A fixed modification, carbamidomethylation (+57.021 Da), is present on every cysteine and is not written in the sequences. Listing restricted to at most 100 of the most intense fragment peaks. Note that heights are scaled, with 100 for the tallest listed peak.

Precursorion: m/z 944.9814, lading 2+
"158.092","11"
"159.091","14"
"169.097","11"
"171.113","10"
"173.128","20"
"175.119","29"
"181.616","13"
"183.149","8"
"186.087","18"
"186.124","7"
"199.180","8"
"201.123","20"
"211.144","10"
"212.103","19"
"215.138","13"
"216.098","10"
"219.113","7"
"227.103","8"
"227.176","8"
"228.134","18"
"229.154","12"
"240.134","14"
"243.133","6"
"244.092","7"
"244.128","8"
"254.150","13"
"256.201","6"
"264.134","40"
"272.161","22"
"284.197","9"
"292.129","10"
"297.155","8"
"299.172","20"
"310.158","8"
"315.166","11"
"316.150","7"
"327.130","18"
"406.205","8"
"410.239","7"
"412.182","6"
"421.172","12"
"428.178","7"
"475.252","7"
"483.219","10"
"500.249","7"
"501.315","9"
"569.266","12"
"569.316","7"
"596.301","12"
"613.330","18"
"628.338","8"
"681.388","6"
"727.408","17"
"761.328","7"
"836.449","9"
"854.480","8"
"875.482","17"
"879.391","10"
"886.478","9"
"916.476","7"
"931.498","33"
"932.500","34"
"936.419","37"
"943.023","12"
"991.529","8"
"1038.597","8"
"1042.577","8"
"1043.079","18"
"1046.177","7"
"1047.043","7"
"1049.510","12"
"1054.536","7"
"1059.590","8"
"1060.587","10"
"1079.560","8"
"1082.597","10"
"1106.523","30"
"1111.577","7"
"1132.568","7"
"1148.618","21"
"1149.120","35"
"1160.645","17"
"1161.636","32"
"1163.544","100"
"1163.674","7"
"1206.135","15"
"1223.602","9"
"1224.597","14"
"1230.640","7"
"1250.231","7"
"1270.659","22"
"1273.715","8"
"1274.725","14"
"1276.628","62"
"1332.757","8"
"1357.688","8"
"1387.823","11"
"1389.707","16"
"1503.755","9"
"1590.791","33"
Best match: NALSNLLGGIGYFYGSSR
Confidence: secure, 99%
Other contenders: none in contention
Mods: none | Chemical formula: C85H129N23O26 | Precursor mass error: +0.2 ppm | Explained intensity: 37% | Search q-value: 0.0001 | Residues the ladder does not order: N1-A2, Y12-F13, G15-S17
Peak identities:
158.092,a2
175.119,y1
186.087,b2
228.134,LGG internal
254.150,ALS-H2O internal
272.161,ALS internal
284.197,LLG internal
297.155,LSN-H2O internal
299.172,b3
315.166,LSN internal
406.205,y4
483.219,b5-NH3
500.249,b5
569.266,y5
596.301,b6-NH3
613.330,b6
879.391,y7
936.419,y8
1049.510,y9
1106.523,y10
1163.544,y11
1276.628,y12
1389.707,y13
1503.755,y14
1590.791,y15

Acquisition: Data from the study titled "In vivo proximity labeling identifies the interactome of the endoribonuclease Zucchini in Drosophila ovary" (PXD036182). The biological source of the sample is Drosophila melanogaster. TurboID proximity labeling in Drosophila ovaries was used to map the proximal proteome of the piRNA biogenesis endoribonuclease Zucchini (Zuc). Biotinylated peptides from ovaries expressing Zuc-TurboID were compared with a control TurboID construct, here a nuclear export signal (NES) TurboID. The sample: material: ovary; genotype: transgenic Zucchini-TurboID; treatment: bait: Zucchini-TurboID; extract: streptavidin-enriched biotinylated peptides. Digestion: trypsin. MS/MS on Orbitrap Eclipse, fragmentation by HCD.